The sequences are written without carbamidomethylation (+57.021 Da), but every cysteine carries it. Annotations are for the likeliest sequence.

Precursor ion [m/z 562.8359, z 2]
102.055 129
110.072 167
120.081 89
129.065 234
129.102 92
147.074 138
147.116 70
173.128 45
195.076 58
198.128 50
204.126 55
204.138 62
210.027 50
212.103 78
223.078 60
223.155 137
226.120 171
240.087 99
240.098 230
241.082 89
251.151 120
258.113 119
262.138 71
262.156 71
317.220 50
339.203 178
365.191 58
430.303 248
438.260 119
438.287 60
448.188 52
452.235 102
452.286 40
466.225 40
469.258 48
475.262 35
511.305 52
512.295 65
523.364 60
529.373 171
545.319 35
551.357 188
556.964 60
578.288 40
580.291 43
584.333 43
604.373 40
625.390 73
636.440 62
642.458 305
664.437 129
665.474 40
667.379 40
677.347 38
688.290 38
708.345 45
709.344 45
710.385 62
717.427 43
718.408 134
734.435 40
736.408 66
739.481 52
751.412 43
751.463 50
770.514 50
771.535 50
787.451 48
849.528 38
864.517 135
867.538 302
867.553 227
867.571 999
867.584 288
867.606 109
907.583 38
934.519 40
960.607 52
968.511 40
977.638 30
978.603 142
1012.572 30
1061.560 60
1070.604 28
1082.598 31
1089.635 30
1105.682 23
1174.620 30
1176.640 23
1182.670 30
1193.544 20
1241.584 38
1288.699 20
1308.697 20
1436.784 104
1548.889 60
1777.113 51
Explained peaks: a1 = 102.055; y1-H2O = 129.102; y2 = 204.138; b2-H2O = 240.098; b2-NH3 = 241.082; b2 = 258.113; y3 = 317.220; internal-PQL = 339.203; y4 = 430.303; y5 = 529.373; internal-PQLVI = 551.357; b5-H2O = 578.288; y6 = 642.458; y7 = 770.514; y8 = 867.571; y9-NH3 = 978.603
Shortlist:
* EQPQLVILGK - 99%
Error: -2.5 ppm | Bonds covered: 7 of 9 | Neutral mass: 1123.657 Da

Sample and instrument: Protease for the digest: trypsin. Data acquired on Orbitrap Fusion.